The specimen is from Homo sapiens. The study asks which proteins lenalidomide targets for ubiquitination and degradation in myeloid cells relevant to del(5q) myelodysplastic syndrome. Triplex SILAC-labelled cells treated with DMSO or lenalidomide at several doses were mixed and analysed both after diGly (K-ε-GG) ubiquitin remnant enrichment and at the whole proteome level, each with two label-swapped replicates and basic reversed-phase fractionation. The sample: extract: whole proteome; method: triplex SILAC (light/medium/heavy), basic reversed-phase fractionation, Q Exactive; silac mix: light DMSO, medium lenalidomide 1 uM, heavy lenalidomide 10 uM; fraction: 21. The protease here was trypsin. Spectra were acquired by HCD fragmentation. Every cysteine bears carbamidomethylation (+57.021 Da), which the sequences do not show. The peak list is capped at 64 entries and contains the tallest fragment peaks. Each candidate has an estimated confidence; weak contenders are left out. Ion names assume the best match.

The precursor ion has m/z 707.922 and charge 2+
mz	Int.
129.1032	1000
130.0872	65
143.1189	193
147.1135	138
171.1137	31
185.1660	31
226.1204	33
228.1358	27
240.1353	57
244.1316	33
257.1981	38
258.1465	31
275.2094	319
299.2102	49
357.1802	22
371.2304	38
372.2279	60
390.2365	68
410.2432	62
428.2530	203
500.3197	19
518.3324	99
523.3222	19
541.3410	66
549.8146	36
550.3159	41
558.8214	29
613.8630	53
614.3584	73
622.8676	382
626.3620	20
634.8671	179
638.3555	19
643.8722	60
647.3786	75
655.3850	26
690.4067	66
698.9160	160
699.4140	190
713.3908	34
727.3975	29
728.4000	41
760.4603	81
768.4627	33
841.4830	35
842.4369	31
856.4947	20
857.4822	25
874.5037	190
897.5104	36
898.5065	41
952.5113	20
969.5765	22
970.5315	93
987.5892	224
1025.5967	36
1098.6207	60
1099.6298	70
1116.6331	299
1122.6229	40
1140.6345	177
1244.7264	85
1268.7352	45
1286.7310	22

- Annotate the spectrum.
  129.1032 y1-H2O, 130.0872 y1-NH3, 143.1189 a2, 147.1135 y1, 171.1137 b2, 228.1358 int LN, 240.1353 int KE-H2O, 244.1316 int KD, 257.1981 y2-H2O, 258.1465 int KE, 275.2094 y2, 299.2102 b3, 357.1802 int ELN, 371.2304 int IKE, 372.2279 y3-H2O, 390.2365 y3, 410.2432 b4-H2O, 428.2530 b4, 500.3197 y4-H2O, 518.3324 y4, 523.3222 b5-H2O, 541.3410 b5, 549.8146 y9-H2O^2+, 550.3159 y9-H2O^2+ isotope, 558.8214 y9^2+, 613.8630 y10-H2O^2+, 614.3584 y10-NH3^2+, 622.8676 y10^2+, 634.8671 b11^2+, 638.3555 b6-NH3, 647.3786 y5, 655.3850 b6, 698.9160 precursor-H2O^2+, 699.4140 precursor-NH3^2+, 760.4603 y6, 768.4627 b7, 856.4947 y7-H2O, 857.4822 y7-NH3, 874.5037 y7, 897.5104 b8, 898.5065 b8 isotope, 969.5765 y8-H2O, 987.5892 y8, 1025.5967 b9, 1098.6207 y9-H2O, 1099.6298 y9-H2O isotope, 1116.6331 y9, 1122.6229 b10-H2O, 1140.6345 b10, 1244.7264 y10, 1268.7352 b11

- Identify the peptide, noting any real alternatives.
  GIKELNLEKDKK
Probability correct: 0.99

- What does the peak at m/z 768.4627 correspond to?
  At m/z 768.4627 the ion is b7, which denotes the first 7 residues (GIKELNL), charge 1+.

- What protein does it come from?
  Pleckstrin (PLEK, P08567), residues 139 to 150.